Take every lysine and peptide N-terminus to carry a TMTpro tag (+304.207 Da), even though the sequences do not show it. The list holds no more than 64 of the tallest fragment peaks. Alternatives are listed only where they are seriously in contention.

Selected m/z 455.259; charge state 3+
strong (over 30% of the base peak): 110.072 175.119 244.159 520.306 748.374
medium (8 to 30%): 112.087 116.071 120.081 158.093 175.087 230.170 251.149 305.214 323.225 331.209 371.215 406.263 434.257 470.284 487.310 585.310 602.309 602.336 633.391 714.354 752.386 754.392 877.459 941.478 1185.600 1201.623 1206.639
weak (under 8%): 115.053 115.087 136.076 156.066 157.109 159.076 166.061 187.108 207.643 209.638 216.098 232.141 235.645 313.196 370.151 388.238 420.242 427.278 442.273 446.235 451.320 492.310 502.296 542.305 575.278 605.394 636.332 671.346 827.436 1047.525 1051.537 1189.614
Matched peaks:
175.12,y1
388.24,y3
487.31,y4
244.16,y4^2
602.34,y5
406.26,b1
520.31,b2
633.39,b3
877.46,b5
157.11,y1-18
158.09,y1-17
371.22,y3-17
470.28,y4-17
235.65,y4-17^2
585.31,y5-17
714.35,y6-17
827.44,y7-17
941.48,y8-17
502.30,b2-18
492.31,a2
605.39,a3
313.20,internal VGR
112.09,immonium R-17
305.21,tag ion
Peptide candidates:
1. TNLEDVGRR: confident, 99%
PTMs: only the fixed ones
Calculated mass: 1362.7540 Da
Intensity explained: 55%
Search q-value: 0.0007
Protein's organism: Homo sapiens
Neutral mass: 1362.755 Da

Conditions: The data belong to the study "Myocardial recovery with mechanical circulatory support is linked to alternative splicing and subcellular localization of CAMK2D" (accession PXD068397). The origin of the sample is Homo sapiens. Proteins were proteolysed with trypsin. Which instrument? Q Exactive HF-X. Processing: isotope clusters collapsed and converted to charge 1; other peaks left as measured.